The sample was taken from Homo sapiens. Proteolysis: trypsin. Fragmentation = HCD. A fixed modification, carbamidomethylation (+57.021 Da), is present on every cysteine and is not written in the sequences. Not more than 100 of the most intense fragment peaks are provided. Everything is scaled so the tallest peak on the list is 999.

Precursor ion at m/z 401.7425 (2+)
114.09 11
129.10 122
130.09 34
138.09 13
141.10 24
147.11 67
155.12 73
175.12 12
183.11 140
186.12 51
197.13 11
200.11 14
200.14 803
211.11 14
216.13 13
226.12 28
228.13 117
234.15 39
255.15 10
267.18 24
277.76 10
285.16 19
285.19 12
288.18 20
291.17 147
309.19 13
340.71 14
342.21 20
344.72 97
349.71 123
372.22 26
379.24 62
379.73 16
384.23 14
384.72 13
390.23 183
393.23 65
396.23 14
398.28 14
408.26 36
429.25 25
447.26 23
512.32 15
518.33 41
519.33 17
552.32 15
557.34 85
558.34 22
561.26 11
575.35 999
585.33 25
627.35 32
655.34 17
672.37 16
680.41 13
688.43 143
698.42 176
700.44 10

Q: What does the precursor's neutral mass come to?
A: The m/z less the proton mass (1.00728), all multiplied by 2, is 801.470 Da.

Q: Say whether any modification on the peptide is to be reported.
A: No, there is none to report.

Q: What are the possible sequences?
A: NLGKVGSK (99%)

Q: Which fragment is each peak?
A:
| m/z | ion |
|---|---|
| 129.10 | y1-H2O |
| 130.09 | y1-NH3 |
| 147.11 | y1 |
| 186.12 | internal-GK |
| 200.14 | a2 |
| 211.11 | b2-NH3 |
| 216.13 | y2-H2O |
| 228.13 | b2 |
| 234.15 | y2 |
| 285.16 | b3 |
| 285.19 | internal-GKV |
| 288.18 | y6++ |
| 291.17 | y3 |
| 342.21 | internal-GKVG |
| 344.72 | y7++ |
| 372.22 | y4-H2O |
| 390.23 | y4 |
| 393.23 | precursor-NH3++ |
| 396.23 | b4-NH3 |
| 398.28 | internal-LGKV |
| 512.32 | b5 |
| 518.33 | y5 |
| 552.32 | b6-NH3 |
| 557.34 | y6-H2O |
| 575.35 | y6 |
| 688.43 | y7 |

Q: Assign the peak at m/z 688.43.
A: You are looking at y7 at m/z 688.43, which corresponds to the last 7 residues (LGKVGSK), charge 1+.

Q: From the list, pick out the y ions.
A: y1, y2, y3, y4, y5, y6 and y7.

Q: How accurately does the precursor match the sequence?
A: By calculation the m/z is 401.7427, which means an error of -0.5 ppm.